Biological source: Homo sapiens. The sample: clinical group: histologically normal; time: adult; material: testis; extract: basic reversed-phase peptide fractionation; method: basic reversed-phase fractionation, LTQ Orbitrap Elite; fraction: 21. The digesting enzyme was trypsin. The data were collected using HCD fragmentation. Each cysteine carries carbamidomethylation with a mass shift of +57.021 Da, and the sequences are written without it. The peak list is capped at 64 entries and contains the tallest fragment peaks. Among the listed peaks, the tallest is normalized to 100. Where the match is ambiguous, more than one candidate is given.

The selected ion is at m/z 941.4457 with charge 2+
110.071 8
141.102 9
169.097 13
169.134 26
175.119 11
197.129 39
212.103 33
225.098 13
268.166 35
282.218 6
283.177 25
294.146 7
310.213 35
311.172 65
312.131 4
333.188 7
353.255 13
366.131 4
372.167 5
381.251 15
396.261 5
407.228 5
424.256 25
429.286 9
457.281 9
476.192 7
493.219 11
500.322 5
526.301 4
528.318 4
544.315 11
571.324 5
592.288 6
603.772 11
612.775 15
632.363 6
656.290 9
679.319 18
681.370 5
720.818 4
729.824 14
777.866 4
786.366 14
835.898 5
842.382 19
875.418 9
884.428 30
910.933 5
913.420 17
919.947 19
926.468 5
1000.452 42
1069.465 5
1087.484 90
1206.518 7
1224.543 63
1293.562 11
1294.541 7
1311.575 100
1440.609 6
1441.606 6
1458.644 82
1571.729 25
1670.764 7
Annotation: 175.119 is y1; 333.188 is y3; 493.219 is y4; 592.288 is y5; 679.319 is y6; 842.382 is y7; 913.420 is y8; 1000.452 is y9; 1087.484 is y10; 1224.543 is y11; 612.775 is y11(2+); 1311.575 is y12; 656.290 is y12(2+); 1458.644 is y13; 729.824 is y13(2+); 1571.729 is y14; 786.366 is y14(2+); 835.898 is y15(2+); 884.428 is y16(2+); 212.103 is b2; 311.172 is b3; 424.256 is b4; 571.324 is b5; 476.192 is y4-NH3; 1069.465 is y10-H2O; 603.772 is y11-H2O(2+); 1293.562 is y12-H2O; 1294.541 is y12-NH3; 1441.606 is y13-NH3; 720.818 is y13-H2O(2+); 875.418 is y16-H2O(2+); 283.177 is a3; 396.261 is a4; 169.134 is int. PV-CO; 197.129 is int. PV; 225.098 is int. SH; 310.213 is int. PVI; 312.131 is int. SHS; 372.167 is int. FSH; 457.281 is int. PVIF; 544.315 is int. PVIFS; 681.370 is int. PVIFSH; 110.071 is imm H
Sequences that fit:
1) [Carbamyl]-APVIFSHSSAYSVCASR [90%]
Mods: carbamylation on the N-terminus; Chemical formula: C81H124N24O26S; Share of listed intensity explained: 84%; Cleavages seen: 15 of 16; Species: Homo sapiens; Residues whose order the peaks leave open: A15-S16